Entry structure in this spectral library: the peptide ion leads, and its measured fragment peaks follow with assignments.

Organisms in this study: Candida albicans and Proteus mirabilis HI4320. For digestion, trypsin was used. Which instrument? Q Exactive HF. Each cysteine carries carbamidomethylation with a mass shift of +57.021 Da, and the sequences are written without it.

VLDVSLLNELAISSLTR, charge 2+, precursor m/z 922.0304
120.081 : 0.331 / 129.102 : 0.105
136.076 : 0.200 / 150.841 : 0.109
175.119 : 0.422 = y1 / 185.165 : 0.571 = a2
187.108 : 0.363 = internal VS / 201.125 : 0.273 = internal SL
213.159 : 0.477 = b2 / 226.119 : 0.149
229.119 : 0.180 = internal LD / 230.830 : 0.109
244.092 : 0.117 = internal NE / 282.181 : 0.269
284.124 : 0.283 = internal DVS-H2O / 302.135 : 0.156 = internal DVS
302.794 : 0.256 / 328.186 : 1.000 = b3
395.265 : 0.158 / 397.208 : 0.385
411.226 : 0.160 / 415.219 : 0.135 = internal LDVS
476.282 : 0.205 = y4 / 496.281 : 0.117 = b5-H2O
510.295 : 0.233 / 524.291 : 0.126
563.316 : 0.431 = y5 / 564.327 : 0.134
676.397 : 0.237 = y6 / 747.433 : 0.410 = y7
860.521 : 0.425 = y8 / 895.450 : 0.142
989.153 : 0.114 / 989.559 : 0.195 = y9
1086.544 : 0.125 / 1103.608 : 0.667 = y10
1216.692 : 0.563 = y11 / 1329.756 : 0.207 = y12
1416.798 : 0.433 = y13 / 1630.866 : 0.117
Conf.: 0.99

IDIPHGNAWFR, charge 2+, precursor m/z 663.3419
120.081 : 0.840 = imm(F) / 129.102 : 0.391
130.066 : 0.291 / 130.086 : 0.267
132.081 : 0.203 / 136.076 : 0.556
143.117 : 0.264 / 147.113 : 0.287
156.076 : 0.148 / 159.091 : 0.890 = imm(W)
166.061 : 0.299 / 171.113 : 0.337
173.128 : 0.212 / 175.120 : 0.756 = y1
180.102 : 0.410 / 183.113 : 0.163
183.149 : 0.294 / 195.088 : 0.147 = internal HG
197.129 : 0.173 / 200.102 : 0.148
201.123 : 0.317 = a2 / 207.123 : 0.275 = internal PH-CO
216.099 : 0.149 / 228.135 : 0.233
229.118 : 0.444 = b2 / 235.120 : 0.636 = internal PH
258.156 : 0.156 / 421.219 : 0.154
444.217 : 0.160 = y7^2 / 449.212 : 0.190
458.235 : 0.396 / 557.305 : 0.277
582.264 : 0.163 / 621.302 : 0.175
628.339 : 0.297 / 681.403 : 0.211
750.370 : 1.000 = y6 / 865.519 : 0.160
887.427 : 0.561 = y7 / 984.483 : 0.696 = y8
Conf.: 0.99

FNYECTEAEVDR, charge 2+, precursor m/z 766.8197
120.081 : 1.000 = imm(F) / 129.102 : 0.104
136.075 : 0.361 = imm(Y) / 147.113 : 0.071
166.086 : 0.547 / 175.119 : 0.533 = y1
199.180 : 0.060 / 216.628 : 0.078
217.097 : 0.253 / 230.084 : 0.086
233.131 : 0.055 / 234.122 : 0.090 = a2
237.123 : 0.090 / 245.092 : 0.145 = b2-NH3
247.111 : 0.243 / 248.159 : 0.051
250.118 : 0.110 / 262.118 : 0.522 = b2
265.118 : 0.123 = internal YE-CO / 273.118 : 0.075 = y2-NH3
293.113 : 0.089 = internal YE / 302.815 : 0.107
360.192 : 0.087 / 380.160 : 0.141
389.213 : 0.116 = y3 / 404.249 : 0.080
425.180 : 0.081 = b3 / 518.258 : 0.090 = y4
589.294 : 0.219 = y5 / 697.430 : 0.076
718.333 : 0.134 = y6 / 789.422 : 0.047
819.388 : 0.194 = y7 / 820.377 : 0.078
979.408 : 0.309 = y8 / 981.405 : 0.059
989.516 : 0.088 / 1091.448 : 0.048 = y9-NH3
1108.450 : 0.166 = y9 / 1271.511 : 0.142 = y10
Conf.: 0.99

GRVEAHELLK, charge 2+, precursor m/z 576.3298
120.080 : 0.109 / 129.102 : 1.000 = y1-H2O
130.086 : 0.502 = y1-NH3 / 136.075 : 0.156
147.113 : 0.516 = y1 / 159.091 : 0.088
169.133 : 0.112 / 175.119 : 0.376
197.103 : 0.120 = b2-NH3 / 197.129 : 0.148
199.180 : 0.093 / 204.134 : 0.260
212.138 : 0.116 / 260.196 : 0.304 = y2
267.114 : 0.244 / 311.674 : 0.353
319.161 : 0.226 / 325.672 : 0.525 = b6^2
370.198 : 0.110 / 373.279 : 0.091 = y3
376.193 : 0.165 / 390.193 : 0.672 = b7^2
442.240 : 0.160 = b4 / 446.735 : 0.132 = b8^2
505.243 : 0.130 / 513.277 : 0.282 = b5
548.244 : 0.109 / 549.279 : 0.139
603.327 : 0.145 / 622.338 : 0.094 = a6
650.337 : 0.353 = b6 / 683.345 : 0.093
701.370 : 0.191 / 749.324 : 0.133
751.385 : 0.178 = a7 / 779.380 : 0.458 = b7
864.462 : 0.159 / 892.464 : 0.180 = b8
977.541 : 0.130 / 994.467 : 0.091
Conf.: 0.99